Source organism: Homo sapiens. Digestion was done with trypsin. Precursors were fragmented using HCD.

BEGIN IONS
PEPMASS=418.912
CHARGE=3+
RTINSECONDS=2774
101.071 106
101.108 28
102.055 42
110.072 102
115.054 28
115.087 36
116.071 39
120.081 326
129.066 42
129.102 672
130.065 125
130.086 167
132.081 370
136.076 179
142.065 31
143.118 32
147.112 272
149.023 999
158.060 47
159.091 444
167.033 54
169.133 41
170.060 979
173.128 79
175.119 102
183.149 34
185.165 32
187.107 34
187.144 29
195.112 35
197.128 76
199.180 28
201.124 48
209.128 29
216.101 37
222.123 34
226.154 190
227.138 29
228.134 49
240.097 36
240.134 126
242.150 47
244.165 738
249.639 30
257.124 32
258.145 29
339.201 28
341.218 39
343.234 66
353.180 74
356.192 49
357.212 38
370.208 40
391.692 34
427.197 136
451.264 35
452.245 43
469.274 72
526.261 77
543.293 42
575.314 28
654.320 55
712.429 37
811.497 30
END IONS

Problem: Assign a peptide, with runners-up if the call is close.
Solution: WEKVQQLVPK [very strong]

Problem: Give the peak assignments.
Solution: 244.165 y2; 129.102 y1-H2O; 159.091 imm. W; 147.112 y1; 226.154 y2-H2O; 130.086 y1-NH3; 427.197 b3-NH3; 101.071 imm. Q; 526.261 b4-NH3; 469.274 VQQL internal; 343.234 y3; 654.320 b5-NH3; 356.192 VQQ internal; 102.055 imm. E; 543.293 b4; 370.208 QQL internal; 341.218 QLV internal; 357.212 EKV internal; 712.429 y6; 391.692 b6-NH3^2; 811.497 y7; 227.138 y2-NH3; 339.201 EKV-H2O internal; 101.108 imm. K

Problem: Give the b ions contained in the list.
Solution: b4.

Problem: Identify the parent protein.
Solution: Alpha-actinin-4 (ACTN4, O43707), residues 623 to 632.

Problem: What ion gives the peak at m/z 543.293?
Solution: At m/z 543.293 the ion is b4, which denotes the first 4 residues (WEKV), charge 1+.

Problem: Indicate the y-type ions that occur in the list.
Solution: y1, y2, y3, y6 and y7.